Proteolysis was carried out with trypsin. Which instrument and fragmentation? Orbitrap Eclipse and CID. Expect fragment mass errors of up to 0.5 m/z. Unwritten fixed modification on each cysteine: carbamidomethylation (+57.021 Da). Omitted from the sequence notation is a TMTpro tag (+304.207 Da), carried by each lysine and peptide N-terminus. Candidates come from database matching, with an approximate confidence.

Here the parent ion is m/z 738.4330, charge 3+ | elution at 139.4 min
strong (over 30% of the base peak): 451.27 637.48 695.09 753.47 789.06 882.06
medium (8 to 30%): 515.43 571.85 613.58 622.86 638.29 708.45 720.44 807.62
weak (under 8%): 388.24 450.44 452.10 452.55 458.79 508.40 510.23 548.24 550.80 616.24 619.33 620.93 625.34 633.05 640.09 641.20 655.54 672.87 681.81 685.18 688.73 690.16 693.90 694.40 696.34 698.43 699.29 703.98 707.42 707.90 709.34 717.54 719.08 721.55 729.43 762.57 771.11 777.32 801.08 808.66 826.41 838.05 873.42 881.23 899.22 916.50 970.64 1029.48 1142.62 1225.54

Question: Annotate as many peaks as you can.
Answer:
451.27 y1 +K
637.48 y2 +W
708.45 y3 +A
807.62 y4 +V
970.64 y5 +Y
916.50 b6
1029.48 b7 +I
515.43 b7²⁺
1142.62 b8 +L
571.85 b8²⁺
622.86 b9²⁺ +T
753.47 b11²⁺ +YV
789.06 b12²⁺ +A
882.06 b13²⁺ +W
613.58 b9-H2O²⁺
695.09 b10-H2O²⁺
452.10 y1 13C
638.29 y2 13C
709.34 y3 13C
808.66 y4 13C

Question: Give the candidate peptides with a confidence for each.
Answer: VSNPVDILTYVAWK
Chance of being right: 99%

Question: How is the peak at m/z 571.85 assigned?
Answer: The ion b8²⁺ accounts for m/z 571.85: the first 8 residues (VSNPVDIL), charge 2+.